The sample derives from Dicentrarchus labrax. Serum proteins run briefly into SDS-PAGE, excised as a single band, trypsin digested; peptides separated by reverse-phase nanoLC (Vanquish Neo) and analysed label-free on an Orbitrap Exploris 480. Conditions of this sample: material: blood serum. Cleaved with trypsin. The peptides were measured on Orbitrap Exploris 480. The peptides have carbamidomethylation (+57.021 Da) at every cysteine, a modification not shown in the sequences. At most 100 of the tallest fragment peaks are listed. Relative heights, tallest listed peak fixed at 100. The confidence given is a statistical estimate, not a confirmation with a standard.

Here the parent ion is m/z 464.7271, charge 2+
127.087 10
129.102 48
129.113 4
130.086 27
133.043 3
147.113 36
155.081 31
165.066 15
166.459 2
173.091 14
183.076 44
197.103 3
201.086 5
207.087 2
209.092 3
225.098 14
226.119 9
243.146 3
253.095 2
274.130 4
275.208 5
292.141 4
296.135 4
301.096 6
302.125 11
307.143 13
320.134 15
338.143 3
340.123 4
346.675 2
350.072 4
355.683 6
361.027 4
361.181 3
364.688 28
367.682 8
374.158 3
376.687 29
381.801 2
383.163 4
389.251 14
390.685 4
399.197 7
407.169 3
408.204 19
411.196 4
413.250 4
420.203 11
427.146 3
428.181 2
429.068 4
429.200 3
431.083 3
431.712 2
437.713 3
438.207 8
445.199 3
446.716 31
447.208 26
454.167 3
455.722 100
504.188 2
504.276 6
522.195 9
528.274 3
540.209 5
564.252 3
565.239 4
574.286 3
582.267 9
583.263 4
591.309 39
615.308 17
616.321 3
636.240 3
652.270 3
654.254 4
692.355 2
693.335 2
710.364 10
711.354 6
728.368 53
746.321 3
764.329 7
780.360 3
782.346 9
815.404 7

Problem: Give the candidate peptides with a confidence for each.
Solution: (+42.01)-ASHSDNKK, probability 90%

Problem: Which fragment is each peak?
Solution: 147.113 y1 +K, 275.208 y2 +K, 389.251 y3 +N, 504.276 y4 +D, 591.309 y5 +S, 728.368 y6 +H, 364.688 y6 2+, 815.404 y7 +S, 408.204 y7 2+, 201.086 b2 +(+42.01)-AS, 338.143 b3 +H, 540.209 b5 +SD, 654.254 b6 +N, 782.346 b7 +K, 129.102 y1-H2O, 130.086 y1-NH3, 574.286 y5-NH3, 710.364 y6-H2O, 355.683 y6-H2O 2+, 399.197 y7-H2O 2+, 183.076 b2-H2O, 320.134 b3-H2O, 407.169 b4-H2O, 522.195 b5-H2O, 636.240 b6-H2O, 764.329 b7-H2O, 383.163 b7-NH3 2+, 173.091 a2, 455.722 precursor-H2O 2+, 197.103 internal-SH-CO, 207.087 internal-SH-H2O, 225.098 internal-SH, 243.146 internal-NK, 340.123 internal-HSD, 454.167 internal-HSDN

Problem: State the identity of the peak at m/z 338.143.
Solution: The annotation at m/z 338.143 is b3, which stands for the first 3 residues (ASH), charge 1+.

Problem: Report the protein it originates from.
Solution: Saxitoxin and tetrodotoxin-binding protein 1 (A0A8C4IPC3), residues 165 to 172.

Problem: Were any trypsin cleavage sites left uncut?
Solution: The peptide has 1, after K7.

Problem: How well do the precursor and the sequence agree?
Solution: That is an error of -1.5 ppm, since the calculated m/z is 464.7278.